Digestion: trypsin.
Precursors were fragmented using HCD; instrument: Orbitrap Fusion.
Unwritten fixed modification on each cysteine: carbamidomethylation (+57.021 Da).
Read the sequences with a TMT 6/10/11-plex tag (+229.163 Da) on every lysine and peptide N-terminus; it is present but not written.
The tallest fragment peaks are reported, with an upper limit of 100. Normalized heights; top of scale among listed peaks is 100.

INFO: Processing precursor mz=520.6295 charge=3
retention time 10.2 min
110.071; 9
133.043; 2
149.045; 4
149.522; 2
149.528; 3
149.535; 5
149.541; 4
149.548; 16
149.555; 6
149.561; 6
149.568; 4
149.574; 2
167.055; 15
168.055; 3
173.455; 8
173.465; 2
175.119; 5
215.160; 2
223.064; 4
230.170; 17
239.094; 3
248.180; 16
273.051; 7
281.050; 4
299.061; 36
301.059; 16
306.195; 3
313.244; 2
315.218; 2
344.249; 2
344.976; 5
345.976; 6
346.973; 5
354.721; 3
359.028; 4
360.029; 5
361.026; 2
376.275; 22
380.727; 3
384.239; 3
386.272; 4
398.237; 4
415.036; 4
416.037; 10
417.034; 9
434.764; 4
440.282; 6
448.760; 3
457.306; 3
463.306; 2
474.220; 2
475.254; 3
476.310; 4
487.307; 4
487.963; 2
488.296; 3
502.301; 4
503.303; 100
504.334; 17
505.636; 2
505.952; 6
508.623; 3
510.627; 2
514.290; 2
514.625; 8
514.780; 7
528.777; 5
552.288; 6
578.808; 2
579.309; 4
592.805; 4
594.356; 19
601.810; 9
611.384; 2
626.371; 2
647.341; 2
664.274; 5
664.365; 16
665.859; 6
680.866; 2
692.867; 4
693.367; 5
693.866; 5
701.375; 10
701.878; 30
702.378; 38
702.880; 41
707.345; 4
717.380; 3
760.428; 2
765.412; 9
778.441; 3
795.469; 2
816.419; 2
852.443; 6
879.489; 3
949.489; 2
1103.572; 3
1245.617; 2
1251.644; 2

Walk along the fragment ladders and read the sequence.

At charge 3+, a precursor m/z of 520.6295 gives a neutral mass of 1558.867 Da.

y series, reading in from the C-terminus, initial value water plus a proton (19.018):
y1 376.275: +357.257 = K(+229.16)
y2 504.334: +128.059 = Q
y3 664.365: +160.031 = C(+57.02)
y4 765.412: +101.047 = T
y5 852.443: +87.031 = S
y6 949.489: +97.046 = P
y8 1103.572: +154.083 = a gap that fits G + P (order open)
Spacing between the final y ion and MH+: 456.30 = a gap that fits A + R, or L/I + N, or Q + V, after taking off the terminal +229.16 (order open)

We read the b series from the N-terminus, starting from a proton (1.007):
b1 386.272: +385.265 = R with the terminal +229.16
b2 457.306: +71.034 = A
b4 611.384: +154.078 = a gap that fits G + P (order open)
b6 795.469: +184.085 = a gap that fits P + S (order open)

These singly charged ions give only part of the sequence: RA{154.078}PSTCQK.

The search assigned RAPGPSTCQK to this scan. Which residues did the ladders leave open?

PG weighs 154.074, for the gap of 154.078.
Whole peptide: calculated 1558.866 Da, measured 1558.867.

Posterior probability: 0.99
Peak assignments:
  376.275 y1 +K
  504.334 y2 +Q
  664.365 y3 +C
  765.412 y4 +T
  852.443 y5 +S
  949.489 y6 +P
  475.254 y6++
  1103.572 y8 +PG
  552.288 y8++
  386.272 b1 +R
  457.306 b2 +A
  611.384 b4 +PG
  306.195 b4++
  354.721 b5++ +P
  795.469 b6 +S
  398.237 b6++
  448.760 b7++ +T
  528.777 b8++ +C
  592.805 b9++ +Q
  487.307 y2-NH3
  647.341 y3-NH3
  578.808 y9-H2O++
  440.282 b2-NH3
  594.356 b4-NH3
  778.441 b6-NH3
  879.489 b7-NH3
  514.625 precursor-H2O+++
  133.043 Imm-C(cam)
  230.170 cleaved tag